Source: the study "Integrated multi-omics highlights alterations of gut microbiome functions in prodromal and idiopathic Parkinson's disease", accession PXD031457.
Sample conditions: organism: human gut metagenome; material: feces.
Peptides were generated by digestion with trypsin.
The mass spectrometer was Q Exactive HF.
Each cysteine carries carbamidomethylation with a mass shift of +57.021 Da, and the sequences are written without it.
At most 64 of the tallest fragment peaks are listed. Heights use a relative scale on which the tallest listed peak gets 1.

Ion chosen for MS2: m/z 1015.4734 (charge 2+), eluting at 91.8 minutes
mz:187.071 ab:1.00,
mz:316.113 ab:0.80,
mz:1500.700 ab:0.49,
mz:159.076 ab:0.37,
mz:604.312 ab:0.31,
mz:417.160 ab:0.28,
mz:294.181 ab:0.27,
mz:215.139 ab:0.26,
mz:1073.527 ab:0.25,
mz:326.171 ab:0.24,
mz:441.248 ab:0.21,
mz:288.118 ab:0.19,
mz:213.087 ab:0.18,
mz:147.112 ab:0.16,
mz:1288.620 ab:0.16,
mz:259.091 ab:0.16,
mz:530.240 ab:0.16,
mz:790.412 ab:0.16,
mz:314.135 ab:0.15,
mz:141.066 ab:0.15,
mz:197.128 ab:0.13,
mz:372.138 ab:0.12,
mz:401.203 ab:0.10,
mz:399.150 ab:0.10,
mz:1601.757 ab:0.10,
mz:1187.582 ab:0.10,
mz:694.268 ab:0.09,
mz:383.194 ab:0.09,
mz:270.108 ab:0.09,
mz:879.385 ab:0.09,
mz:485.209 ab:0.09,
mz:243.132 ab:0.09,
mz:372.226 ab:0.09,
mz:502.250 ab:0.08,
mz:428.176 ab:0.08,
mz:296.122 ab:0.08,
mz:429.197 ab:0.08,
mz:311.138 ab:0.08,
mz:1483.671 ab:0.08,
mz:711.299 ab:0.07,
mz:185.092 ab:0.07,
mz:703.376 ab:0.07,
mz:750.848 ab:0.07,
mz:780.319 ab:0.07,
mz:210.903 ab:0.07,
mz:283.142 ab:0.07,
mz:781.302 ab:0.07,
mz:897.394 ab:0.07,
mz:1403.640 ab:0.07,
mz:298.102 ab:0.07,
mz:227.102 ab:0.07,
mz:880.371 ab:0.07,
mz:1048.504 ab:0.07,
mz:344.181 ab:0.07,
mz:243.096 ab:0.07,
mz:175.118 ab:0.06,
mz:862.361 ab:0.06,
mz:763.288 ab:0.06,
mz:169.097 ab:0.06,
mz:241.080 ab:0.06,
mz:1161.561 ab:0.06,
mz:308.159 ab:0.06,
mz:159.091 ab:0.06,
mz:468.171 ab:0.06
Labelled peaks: y1 +K at 147.112, y2 +F at 294.181, y3 +F at 441.248, y4 +Y at 604.312, y5 +V at 703.376, y6 +S at 790.412, y9 +GPE at 1073.527, y11 +TN at 1288.620, y12 +D at 1403.640, y13 +P at 1500.700, y13²⁺ at 750.848, y14 +T at 1601.757, b2 +GE at 187.071, b3 +E at 316.113, b4 +I at 429.197, b5 +T at 530.240, y13-NH3 at 1483.671, b3-H2O at 298.102, a2 at 159.076, a3 at 288.118, a4 at 401.203, a5 at 502.250, int PD-CO at 185.092, int IT-H2O at 197.128, int PD at 213.087, int IT at 215.139, int PE at 227.102, int EE-H2O at 241.080, int EI at 243.132, int EE at 259.091, int YF-CO at 283.142, int TPD-H2O at 296.122, int YF at 311.138, int TPD at 314.135, int EIT-H2O at 326.171, int EIT at 344.181, int PDTN at 428.176
Possible sequences:
* GEEITPDTNGPESVYFFK, secure
Mods: none
Calculated mass: 2028.9317 Da
Bond coverage: 13 of 17